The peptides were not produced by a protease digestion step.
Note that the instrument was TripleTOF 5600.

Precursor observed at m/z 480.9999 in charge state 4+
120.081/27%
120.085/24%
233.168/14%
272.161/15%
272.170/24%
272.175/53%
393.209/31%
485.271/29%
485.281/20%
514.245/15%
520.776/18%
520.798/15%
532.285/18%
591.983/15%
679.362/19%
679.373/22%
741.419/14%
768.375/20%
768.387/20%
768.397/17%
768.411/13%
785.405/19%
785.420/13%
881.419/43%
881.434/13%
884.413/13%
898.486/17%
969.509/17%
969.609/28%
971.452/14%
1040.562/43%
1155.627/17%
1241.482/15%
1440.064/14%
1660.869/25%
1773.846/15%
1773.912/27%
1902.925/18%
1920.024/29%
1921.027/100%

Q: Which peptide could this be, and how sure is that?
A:
1. FLRFDSDAAIPRMEPR | 99%

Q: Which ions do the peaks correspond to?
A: 272.17 [y2], 785.41 [y6], 393.21 [y6^2], 898.49 [y7], 969.51 [y8], 485.27 [y8^2], 1040.56 [y9], 520.80 [y9^2], 1155.63 [y10], 1660.87 [y14], 1773.91 [y15], 591.98 [y15^3], 679.36 [b5], 881.42 [b7], 514.25 [y4-H2O], 768.39 [y6-NH3], 881.43 [y7-NH3], 233.17 [a2], 532.29 [int. LRFD], 120.08 [imm. F]

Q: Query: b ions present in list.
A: b5 and b7.

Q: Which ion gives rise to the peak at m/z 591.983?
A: m/z 591.983, ion y15^3, the last 15 residues (LRFDSDAAIPRMEPR), charge 3+.